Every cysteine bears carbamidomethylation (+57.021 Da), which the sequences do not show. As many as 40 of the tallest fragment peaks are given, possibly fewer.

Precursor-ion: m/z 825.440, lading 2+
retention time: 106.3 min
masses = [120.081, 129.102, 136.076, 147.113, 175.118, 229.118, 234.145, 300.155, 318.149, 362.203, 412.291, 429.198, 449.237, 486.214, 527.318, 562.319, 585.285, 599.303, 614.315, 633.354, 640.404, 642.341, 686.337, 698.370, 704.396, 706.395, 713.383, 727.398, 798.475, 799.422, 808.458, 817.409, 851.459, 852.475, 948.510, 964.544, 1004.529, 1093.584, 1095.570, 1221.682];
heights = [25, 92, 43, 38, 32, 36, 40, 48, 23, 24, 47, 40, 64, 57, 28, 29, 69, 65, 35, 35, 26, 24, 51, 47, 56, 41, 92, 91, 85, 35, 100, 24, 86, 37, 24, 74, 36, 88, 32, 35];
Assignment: LDAEKELFAAISGASK
Conf.: 0.99
Modified residues: none; Chemical formula: C73H120N18O25; Calculated mass: 1648.8672 Da; Intensity explained: 46%; Bonds covered: 13 of 15; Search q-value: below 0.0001; Precursor neutral mass: 1648.865 Da
Matched peaks: y1 at 147.113; y2 at 234.145; y4 at 362.203; y5 at 449.237; y6 at 562.319; y7 at 633.354; y8 at 704.396; y9 at 851.459; y10 at 964.544; y11 at 1093.584; y12 at 1221.682; b2 at 229.118; b3 at 300.155; b4 at 429.198; b6 at 686.337; b7 at 799.422; y1-H2O at 129.102; imm(F) at 120.081

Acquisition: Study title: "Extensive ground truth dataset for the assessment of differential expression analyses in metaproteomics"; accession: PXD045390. Proteolysis: trypsin. The mass spectrometer used was Orbitrap Exploris 480, with HCD as the fragmentation method.